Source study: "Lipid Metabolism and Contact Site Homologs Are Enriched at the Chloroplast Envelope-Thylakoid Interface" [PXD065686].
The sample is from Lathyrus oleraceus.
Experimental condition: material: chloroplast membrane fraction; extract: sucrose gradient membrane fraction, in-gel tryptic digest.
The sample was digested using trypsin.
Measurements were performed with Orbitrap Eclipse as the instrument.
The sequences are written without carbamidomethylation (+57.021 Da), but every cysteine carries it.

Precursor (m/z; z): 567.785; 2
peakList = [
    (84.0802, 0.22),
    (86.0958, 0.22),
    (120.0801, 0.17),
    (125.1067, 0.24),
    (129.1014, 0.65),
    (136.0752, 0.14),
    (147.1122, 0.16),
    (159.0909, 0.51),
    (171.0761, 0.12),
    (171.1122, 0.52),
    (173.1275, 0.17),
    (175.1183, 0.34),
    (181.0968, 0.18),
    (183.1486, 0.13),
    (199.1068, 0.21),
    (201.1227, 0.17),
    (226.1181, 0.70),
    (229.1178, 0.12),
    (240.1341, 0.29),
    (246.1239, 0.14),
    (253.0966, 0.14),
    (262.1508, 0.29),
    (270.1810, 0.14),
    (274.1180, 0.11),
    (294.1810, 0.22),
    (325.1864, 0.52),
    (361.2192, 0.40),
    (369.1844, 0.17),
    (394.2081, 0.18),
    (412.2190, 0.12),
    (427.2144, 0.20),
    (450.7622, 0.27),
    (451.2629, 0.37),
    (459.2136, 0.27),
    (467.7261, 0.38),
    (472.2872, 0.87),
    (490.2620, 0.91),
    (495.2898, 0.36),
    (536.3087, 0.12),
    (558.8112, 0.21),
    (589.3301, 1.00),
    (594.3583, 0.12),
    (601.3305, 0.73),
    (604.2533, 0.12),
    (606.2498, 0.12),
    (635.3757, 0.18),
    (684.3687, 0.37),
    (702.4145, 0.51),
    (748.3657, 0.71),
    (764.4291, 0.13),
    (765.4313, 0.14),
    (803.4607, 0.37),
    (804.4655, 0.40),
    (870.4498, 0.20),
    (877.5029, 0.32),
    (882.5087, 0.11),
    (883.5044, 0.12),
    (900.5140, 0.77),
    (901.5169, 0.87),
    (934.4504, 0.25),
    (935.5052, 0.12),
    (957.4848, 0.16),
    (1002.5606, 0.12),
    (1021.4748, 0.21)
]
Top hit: LSWM(ox)EPISR (99%)
Molecular formula: C50H79N13O15S
Calculated monoisotopic mass: 1133.5539 Da
Explained intensity: 30%
Backbone bonds with an ion: 7 of 8
From protein: Probable sodium/metabolite cotransporter BASS4, chloroplastic (KIW84_062931, A0A9D4W844)
Neutral mass: 1133.555 Da
Stretches of unproven order: P6-I7
Fragment annotation:
m/z 86.0958: imm L/I
m/z 159.0909: imm W
m/z 173.1275: a2
m/z 175.1183: y1
m/z 201.1227: b2
m/z 262.1508: y2
m/z 459.2136: y7-NH3^2
m/z 467.7261: y7^2
m/z 472.2872: y4
m/z 601.3305: y5
m/z 684.3687: y6-CH4SO
m/z 748.3657: y6
m/z 870.4498: y7-CH4SO
m/z 934.4504: y7
m/z 957.4848: y8-CH4SO
m/z 1021.4748: y8